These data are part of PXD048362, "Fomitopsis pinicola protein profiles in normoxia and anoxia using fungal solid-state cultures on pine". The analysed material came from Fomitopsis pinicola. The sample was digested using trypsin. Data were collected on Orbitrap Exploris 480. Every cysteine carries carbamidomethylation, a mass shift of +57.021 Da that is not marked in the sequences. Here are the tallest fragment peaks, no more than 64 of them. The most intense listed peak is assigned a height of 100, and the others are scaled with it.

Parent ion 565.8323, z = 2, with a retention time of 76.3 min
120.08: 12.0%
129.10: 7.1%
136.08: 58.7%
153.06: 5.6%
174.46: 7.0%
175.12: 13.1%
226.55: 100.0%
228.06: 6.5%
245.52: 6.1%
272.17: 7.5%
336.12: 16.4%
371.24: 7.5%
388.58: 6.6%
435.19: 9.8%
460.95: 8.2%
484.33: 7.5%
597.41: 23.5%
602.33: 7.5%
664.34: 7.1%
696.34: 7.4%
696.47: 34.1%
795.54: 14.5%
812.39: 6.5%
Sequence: DGYVVILVPR
Estimated confidence: 99%
Alternative assignments: none in contention
Mods: none | Theoretical neutral mass: 1129.6495 Da | Share of listed intensity explained: 51% | Backbone bonds with an ion: 7 of 9 | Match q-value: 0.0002 | From protein: Cytochrome b5 heme-binding domain-containing protein (FOMPIDRAFT_1028852, S8FPH1) | Order not shown by the fragments: D1-Y3
Peaks accounted for:
120.08: 12.0% ?
129.10: 7.1% ?
136.08: 58.7% imm Y
153.06: 5.6% ?
174.46: 7.0% ?
175.12: 13.1% y1+
226.55: 100.0% ?
228.06: 6.5% ?
245.52: 6.1% ?
272.17: 7.5% y2+
336.12: 16.4% b3+
371.24: 7.5% y3+
388.58: 6.6% ?
435.19: 9.8% b4+
460.95: 8.2% ?
484.33: 7.5% y4+
597.41: 23.5% y5+
602.33: 7.5% ?
664.34: 7.1% ?
696.34: 7.4% ?
696.47: 34.1% y6+
795.54: 14.5% y7+
812.39: 6.5% ?